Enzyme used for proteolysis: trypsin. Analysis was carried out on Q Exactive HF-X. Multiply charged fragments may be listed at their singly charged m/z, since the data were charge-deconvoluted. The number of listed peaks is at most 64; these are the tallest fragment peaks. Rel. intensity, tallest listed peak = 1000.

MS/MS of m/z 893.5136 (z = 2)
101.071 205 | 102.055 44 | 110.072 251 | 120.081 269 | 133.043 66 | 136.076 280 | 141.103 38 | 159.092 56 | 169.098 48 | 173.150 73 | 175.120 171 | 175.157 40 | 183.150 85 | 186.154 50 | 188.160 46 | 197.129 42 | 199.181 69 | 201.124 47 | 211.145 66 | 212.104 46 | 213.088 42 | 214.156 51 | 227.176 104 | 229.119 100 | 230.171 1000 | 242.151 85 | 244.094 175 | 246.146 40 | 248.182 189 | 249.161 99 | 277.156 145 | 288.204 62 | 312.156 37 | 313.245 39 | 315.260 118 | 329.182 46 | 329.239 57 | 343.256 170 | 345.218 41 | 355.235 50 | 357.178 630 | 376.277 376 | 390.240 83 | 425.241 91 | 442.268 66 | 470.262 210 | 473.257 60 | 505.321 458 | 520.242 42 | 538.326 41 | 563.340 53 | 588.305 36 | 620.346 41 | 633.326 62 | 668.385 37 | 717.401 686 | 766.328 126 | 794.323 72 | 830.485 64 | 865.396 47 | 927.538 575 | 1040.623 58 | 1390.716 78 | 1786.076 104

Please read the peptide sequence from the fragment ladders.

The 2+ precursor at m/z 893.5136 corresponds to a neutral mass of 1785.013 Da.

y series (read from the C-terminus; start 19.018, water plus a proton):
y1 376.277: +357.259 = K(+229.16)
y2 505.321: +129.044 = E
y3 620.346: +115.025 = D
y4 717.401: +97.055 = P
y5 830.485: +113.084 = L/I
y6 927.538: +97.053 = P
y7 1040.623: +113.085 = L/I
Delta (MH+ - last y): 745.40 = residues not identified by this step

b ladder, starting at 1.007 for a proton, read from the N-terminus:
b2 229.119: +228.112 = a gap that could be D + L/I, or E + V, or M + P
b3 357.178: +128.059 = Q
b4 470.262: +113.084 = L/I

From b 470.262, y 1040.623 and the neutral mass: 276.14 = a gap that could be L/I + Y

Partial sequence: [228.112 Da]QL[276.14 Da]LPLPDEK[+229.1629]. L = Leu or Ile.

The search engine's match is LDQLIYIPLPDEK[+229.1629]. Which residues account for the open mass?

LD weighs 228.111, for the gap of 228.112.
IY weighs 276.147, for the gap of 276.14.
Whole peptide: calculated 1785.013 Da, measured 1785.013.

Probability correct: 99%
Peaks accounted for:
intact tag 230.17
y4 717.40
b3 357.18
y6 927.54
y2 505.32
y1 376.28
imm Y 136.08
b4 470.26
imm Q 101.07
internal DQ 244.09
internal IY 277.16
internal LI 227.18
b2 229.12
internal IY-CO 249.16
internal IP-CO 183.15
internal QL 242.15
internal LIY 390.24
internal LI-CO 199.18
a4 442.27
internal IP 211.15
y5 830.49
y7 1040.62
internal QL-CO 214.16
internal QLI 355.24
a2 201.12
a3 329.18
imm E 102.06
internal PD 213.09
y3 620.35